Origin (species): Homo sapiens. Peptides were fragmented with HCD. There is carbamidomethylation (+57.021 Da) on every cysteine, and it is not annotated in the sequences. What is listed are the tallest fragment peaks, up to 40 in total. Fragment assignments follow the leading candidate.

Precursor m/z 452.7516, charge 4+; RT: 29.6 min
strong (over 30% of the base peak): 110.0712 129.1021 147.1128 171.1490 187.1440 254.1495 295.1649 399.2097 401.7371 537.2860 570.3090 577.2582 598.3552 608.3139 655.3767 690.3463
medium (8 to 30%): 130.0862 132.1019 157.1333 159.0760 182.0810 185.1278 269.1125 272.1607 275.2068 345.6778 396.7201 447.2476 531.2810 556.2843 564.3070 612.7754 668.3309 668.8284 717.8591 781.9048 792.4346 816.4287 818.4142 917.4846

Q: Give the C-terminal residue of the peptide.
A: K, lysine.

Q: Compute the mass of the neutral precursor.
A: Evaluating 4 × (m/z − 1.00728) gives 1806.977 Da.

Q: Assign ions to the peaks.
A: 110.0712 -> imm(H); 129.1021 -> y1-H2O; 130.0862 -> y1-NH3; 147.1128 -> y1; 171.1490 -> a2; 254.1495 -> int(GIT-H2O); 272.1607 -> int(GIT); 275.2068 -> y2; 396.7201 -> y7^2+; 447.2476 -> y8^2+; 537.2860 -> y15^3+; 570.3090 -> y16^3+; 598.3552 -> y5; 655.3767 -> y6; 792.4346 -> y7

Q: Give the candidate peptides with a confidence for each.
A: VVERGFGGITHGPPEKK
Match confidence: high
Other candidates: -

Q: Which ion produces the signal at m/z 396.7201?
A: What appears at m/z 396.7201 is y7^2+, namely the last 7 residues (HGPPEKK), charge 2+.

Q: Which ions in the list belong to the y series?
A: y1, y2, y5, y6, y7, y8, y15 and y16.

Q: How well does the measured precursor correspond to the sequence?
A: The theoretical m/z is 452.7508, which gives an error of +1.8 ppm.

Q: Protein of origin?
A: Very long-chain specific acyl-CoA dehydrogenase, mitochondrial (ACADVL, P49748), residues 283 to 299.